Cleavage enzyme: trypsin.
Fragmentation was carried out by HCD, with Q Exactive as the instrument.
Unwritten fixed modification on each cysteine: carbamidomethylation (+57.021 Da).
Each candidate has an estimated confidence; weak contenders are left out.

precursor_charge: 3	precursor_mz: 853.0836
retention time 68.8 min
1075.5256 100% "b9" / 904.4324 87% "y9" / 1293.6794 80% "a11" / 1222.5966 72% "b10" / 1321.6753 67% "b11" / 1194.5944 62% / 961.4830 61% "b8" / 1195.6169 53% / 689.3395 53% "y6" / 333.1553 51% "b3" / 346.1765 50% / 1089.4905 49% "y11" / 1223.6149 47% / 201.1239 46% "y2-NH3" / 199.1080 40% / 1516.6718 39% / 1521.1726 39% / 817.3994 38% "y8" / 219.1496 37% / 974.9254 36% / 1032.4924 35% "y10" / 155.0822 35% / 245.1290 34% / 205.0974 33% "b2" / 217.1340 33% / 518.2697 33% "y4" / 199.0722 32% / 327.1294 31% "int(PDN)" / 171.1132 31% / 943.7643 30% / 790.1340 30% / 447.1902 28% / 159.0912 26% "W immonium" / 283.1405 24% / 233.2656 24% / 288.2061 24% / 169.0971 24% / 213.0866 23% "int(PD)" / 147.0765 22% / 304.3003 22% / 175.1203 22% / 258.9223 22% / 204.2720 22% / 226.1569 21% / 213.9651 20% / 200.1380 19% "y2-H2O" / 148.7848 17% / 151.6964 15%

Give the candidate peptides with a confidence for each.
FGQLFRPDNFVFGQSGAGNNWAK 0.99

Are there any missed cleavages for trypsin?
Zero.

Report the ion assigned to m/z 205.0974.
Ion b2 is the peak at m/z 205.0974: the first 2 residues (FG), charge 1+.

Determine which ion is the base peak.
Ion: b9. m/z: 1075.5256. Corresponds to the first 9 residues (FGQLFRPDN), charge 1+.

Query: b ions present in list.
b2, b3, b8, b9, b10 and b11.